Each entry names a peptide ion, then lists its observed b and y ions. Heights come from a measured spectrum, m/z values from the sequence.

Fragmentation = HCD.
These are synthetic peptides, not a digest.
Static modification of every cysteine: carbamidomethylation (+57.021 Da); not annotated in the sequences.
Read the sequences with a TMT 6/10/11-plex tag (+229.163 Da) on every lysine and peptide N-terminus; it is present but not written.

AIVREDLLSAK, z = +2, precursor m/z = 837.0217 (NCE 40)
301.207	999 (b1)
376.276	529 (y1)
399.755	30 (b5++)
414.291	919 (b2)
447.313	260 (y2)
457.269	120 (b6++)
513.360	430 (b3)
534.345	340 (y3)
630.380	30 (y9++)
647.429	160 (y4)
669.461	160 (b4)
760.513	270 (y5)
798.503	110 (b5)
875.540	70 (y6)
913.530	679 (b6)
1004.583	70 (y7)
1026.615	50 (b7)
1297.768	50 (b10)

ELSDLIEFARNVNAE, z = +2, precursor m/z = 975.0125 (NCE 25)
333.140	50 (y3)
359.213	260 (b1)
472.297	220 (b2)
559.329	120 (b3)
674.356	999 (b4)
702.390	220 (b10++)
773.390	110 (y7)
787.440	190 (b5)
808.946	330 (b12++)
865.967	450 (b13++)
900.524	260 (b6)
901.486	789 (b14++)
920.458	260 (y8)
1029.567	270 (b7)
1049.501	220 (y9)
1162.585	100 (y10)
1176.635	50 (b8)
1275.669	350 (y11)
1477.728	60 (y13)

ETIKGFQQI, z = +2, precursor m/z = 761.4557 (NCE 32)
132.102	10 (y1)
260.160	50 (y2)
359.213	260 (b1)
388.219	20 (y3)
460.260	140 (b2)
465.805	250 (b4++)
494.316	100 (b5++)
567.850	330 (b6++)
573.345	120 (b3)
631.879	809 (b7++)
695.908	999 (b8++)
930.602	50 (b4)
949.567	130 (y6)
987.624	30 (b5)
1062.651	40 (y7)
1134.692	70 (b6)
1163.699	90 (y8)
1262.751	40 (b7)

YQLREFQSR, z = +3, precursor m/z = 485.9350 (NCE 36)
175.119	749 (y1)
262.151	250 (y2)
390.210	312 (y3)
393.234	437 (b1)
395.742	312 (b4++)
411.714	62 (y6++)
460.264	312 (b5++)
468.257	125 (y7++)
521.292	999 (b2)
532.286	187 (y8++)
533.798	375 (b6++)
537.278	687 (y4)
597.827	437 (b7++)
634.376	312 (b3)
641.343	437 (b8++)
666.321	812 (y5)

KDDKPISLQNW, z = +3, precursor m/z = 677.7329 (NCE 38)
205.097	400 (y1)
294.218	70 (b1++)
319.140	240 (y2)
351.731	450 (b2++)
409.245	999 (b3++)
447.199	30 (y3)
587.428	60 (b1)
587.874	490 (b4++)
636.400	130 (b5++)
692.942	420 (b6++)
702.455	220 (b2)
736.458	599 (b7++)
793.000	350 (b8++)
817.482	559 (b3)
857.029	270 (b9++)
914.051	150 (b10++)
1174.740	20 (b4)
1214.709	20 (y8)

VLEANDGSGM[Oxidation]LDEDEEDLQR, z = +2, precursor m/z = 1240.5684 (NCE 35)
175.119	290 (y1)
303.178	80 (y2)
329.239	739 (b1)
416.262	859 (y3)
442.323	440 (b2)
531.289	220 (y4)
571.365	739 (b3)
642.402	310 (b4)
660.331	160 (y5)
756.445	230 (b5)
789.374	679 (y6)
871.472	999 (b6)
904.401	190 (y7)
928.494	130 (b7)
1033.443	629 (y8)
1072.547	120 (b9)
1148.470	140 (y9)
1219.583	50 (b10)
1261.554	110 (y10)
1332.667	20 (b11)
1447.694	60 (b12)
1465.611	20 (y12)
1576.736	30 (b13)
1609.665	150 (y14)
1691.763	50 (b14)
1724.692	20 (y15)
1909.772	30 (y17)

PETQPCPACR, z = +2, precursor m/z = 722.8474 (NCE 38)
175.119	460 (y1)
327.223	50 (b1)
335.150	100 (y2)
456.266	519 (b2)
503.239	270 (y4)
557.313	310 (b3)
663.270	50 (y5)
685.372	999 (b4)
760.323	679 (y6)
888.381	150 (y7)
942.455	450 (b6)
989.429	500 (y8)
1110.545	130 (b8)
1118.472	120 (y9)

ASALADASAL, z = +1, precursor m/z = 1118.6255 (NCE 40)
301.207	490 (b1)
388.239	849 (b2)
459.276	999 (b3)
572.361	410 (b4)
643.398	140 (b5)
758.425	470 (b6)
829.462	50 (b7)
916.494	30 (b8)

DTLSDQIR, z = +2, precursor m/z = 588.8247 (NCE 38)
175.119	719 (y1)
288.203	70 (y2)
345.197	350 (b1)
416.262	999 (y3)
446.245	230 (b2)
559.329	300 (b3)
618.321	80 (y5)
646.361	200 (b4)
731.405	80 (y6)
761.388	769 (b5)
832.452	300 (y7)
889.446	340 (b6)
1002.531	80 (b7)